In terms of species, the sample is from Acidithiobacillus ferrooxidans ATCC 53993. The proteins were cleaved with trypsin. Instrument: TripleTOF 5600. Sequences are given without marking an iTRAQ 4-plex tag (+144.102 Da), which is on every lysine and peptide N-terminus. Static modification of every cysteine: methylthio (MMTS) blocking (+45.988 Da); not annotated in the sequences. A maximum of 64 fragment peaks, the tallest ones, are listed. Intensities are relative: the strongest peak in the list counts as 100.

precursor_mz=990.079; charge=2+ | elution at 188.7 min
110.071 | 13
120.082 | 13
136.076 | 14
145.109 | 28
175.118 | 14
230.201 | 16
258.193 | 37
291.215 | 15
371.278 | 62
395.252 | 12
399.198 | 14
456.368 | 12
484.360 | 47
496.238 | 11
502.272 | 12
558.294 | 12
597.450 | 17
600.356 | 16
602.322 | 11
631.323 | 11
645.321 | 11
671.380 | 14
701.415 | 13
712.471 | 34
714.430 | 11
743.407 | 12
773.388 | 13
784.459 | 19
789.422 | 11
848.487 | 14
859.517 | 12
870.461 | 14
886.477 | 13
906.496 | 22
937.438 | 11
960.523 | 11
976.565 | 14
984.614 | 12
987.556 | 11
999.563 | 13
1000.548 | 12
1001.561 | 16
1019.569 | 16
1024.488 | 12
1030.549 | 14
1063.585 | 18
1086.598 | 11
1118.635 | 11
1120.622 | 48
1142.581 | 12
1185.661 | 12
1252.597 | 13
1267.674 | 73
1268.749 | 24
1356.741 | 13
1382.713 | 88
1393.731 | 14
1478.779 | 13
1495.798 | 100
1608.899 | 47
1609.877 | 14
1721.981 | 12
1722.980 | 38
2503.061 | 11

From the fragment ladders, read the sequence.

For the precursor at m/z 990.079 in charge state 2+, the neutral mass is 1978.143 Da.

The y series is read from the C-terminus and starts from water plus a proton (19.018):
y1 175.118: +156.100 = R
y(n) 848.487: +673.369 = a stretch of undetermined residues
y(n) 976.565: +128.078 = Q
y(n) 1063.585: +87.020 = S
y(n) 1120.622: +57.037 = G
y(n) 1267.674: +147.052 = F
y(n) 1382.713: +115.039 = D
y(n) 1495.798: +113.085 = L/I
y(n) 1608.899: +113.101 = L/I
y(n) 1721.981: +113.082 = L/I
Interval from the last y ion to the full peptide (MH+): 257.17 = L/I with the terminal +144.10

b series, read from the N-terminus, starting from a proton (1.007):
b1 258.193: +257.186 = L/I with the terminal +144.10
b2 371.278: +113.085 = L/I
b3 484.360: +113.082 = L/I
b4 597.450: +113.090 = L/I
b5 712.471: +115.021 = D

What the steps support is LLLLDFGSQ<gap 673.369>R; they leave the rest open. Read L as L or I.

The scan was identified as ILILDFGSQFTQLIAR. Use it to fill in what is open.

FTQLIA accounts for the 673.369 gap (calc. 673.380).
The peptide's calculated mass is 1978.137 Da.

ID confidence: confident, 99%
Matched peaks:
- imm. F, 120.08
- intact tag, 145.11
- y1, 175.12
- a1, 230.20
- b1, 258.19
- b2, 371.28
- a3, 456.37
- b3, 484.36
- b4, 597.45
- b5, 712.47
- y7, 848.49
- y8, 976.57
- y9, 1063.59
- y10, 1120.62
- y11, 1267.67
- y12, 1382.71
- y13-NH3, 1478.78
- y13, 1495.80
- y14, 1608.90
- y15, 1721.98